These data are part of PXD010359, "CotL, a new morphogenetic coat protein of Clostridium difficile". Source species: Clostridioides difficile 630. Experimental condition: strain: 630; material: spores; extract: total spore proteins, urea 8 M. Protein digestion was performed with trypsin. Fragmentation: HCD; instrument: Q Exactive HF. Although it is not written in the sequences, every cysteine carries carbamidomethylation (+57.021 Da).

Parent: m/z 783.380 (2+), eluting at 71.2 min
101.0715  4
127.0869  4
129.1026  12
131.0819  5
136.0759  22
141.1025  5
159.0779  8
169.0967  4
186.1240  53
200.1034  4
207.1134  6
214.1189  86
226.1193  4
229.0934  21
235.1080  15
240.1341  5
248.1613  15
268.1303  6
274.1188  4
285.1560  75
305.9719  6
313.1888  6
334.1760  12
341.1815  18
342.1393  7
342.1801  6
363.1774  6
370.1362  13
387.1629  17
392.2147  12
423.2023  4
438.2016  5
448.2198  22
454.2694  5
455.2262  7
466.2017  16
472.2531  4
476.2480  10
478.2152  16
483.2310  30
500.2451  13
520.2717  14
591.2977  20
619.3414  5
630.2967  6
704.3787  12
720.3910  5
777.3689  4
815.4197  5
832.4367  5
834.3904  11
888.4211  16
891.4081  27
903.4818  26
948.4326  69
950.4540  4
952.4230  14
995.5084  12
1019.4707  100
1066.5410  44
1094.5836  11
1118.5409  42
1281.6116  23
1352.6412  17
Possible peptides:
* NVAYVAGGGFFPN[Ammonia-loss]GGR (moderate, 70%)
Explained peaks: imm. Y 136.0759 | a2 186.1240 | int(AY-CO) 207.1134 | b2 214.1189 | int(AY) 235.1080 | b3-NH3 268.1303 | b3 285.1560 | int(VAY) 334.1760 | b4 448.2198 | y5-NH3 466.2017 | y5 483.2310 | y6 630.2967 | y7 777.3689 | y8 834.3904 | y9 891.4081 | y10 948.4326 | y11 1019.4707 | y12 1118.5409 | y13 1281.6116 | y14 1352.6412